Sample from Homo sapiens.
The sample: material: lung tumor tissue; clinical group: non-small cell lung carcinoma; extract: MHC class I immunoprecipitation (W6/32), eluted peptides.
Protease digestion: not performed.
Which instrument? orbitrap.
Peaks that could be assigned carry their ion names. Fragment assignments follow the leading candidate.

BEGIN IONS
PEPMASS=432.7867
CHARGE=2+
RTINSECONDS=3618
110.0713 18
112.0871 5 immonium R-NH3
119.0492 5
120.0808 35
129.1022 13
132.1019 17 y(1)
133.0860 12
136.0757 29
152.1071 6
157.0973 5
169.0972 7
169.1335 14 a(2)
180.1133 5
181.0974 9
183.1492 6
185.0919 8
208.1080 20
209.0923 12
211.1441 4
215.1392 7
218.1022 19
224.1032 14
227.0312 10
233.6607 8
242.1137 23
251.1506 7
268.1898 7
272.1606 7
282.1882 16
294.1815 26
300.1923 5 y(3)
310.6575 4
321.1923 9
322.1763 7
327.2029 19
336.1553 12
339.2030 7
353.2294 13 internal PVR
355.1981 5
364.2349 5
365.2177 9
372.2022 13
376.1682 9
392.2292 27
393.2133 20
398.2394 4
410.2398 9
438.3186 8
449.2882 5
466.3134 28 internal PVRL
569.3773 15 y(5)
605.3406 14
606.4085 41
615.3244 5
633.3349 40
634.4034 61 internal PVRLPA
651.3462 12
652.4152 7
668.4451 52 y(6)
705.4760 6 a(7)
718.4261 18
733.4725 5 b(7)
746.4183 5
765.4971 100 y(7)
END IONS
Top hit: VPVRLPAL - very likely
PTMs: none; Calculated monoisotopic mass: 863.5593 Da; Intensity explained: 33%; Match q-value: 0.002; Protein's organism: Homo sapiens; Measured neutral mass: 863.559 Da; Order not fixed by the main ion series: R4-L5, P6-A7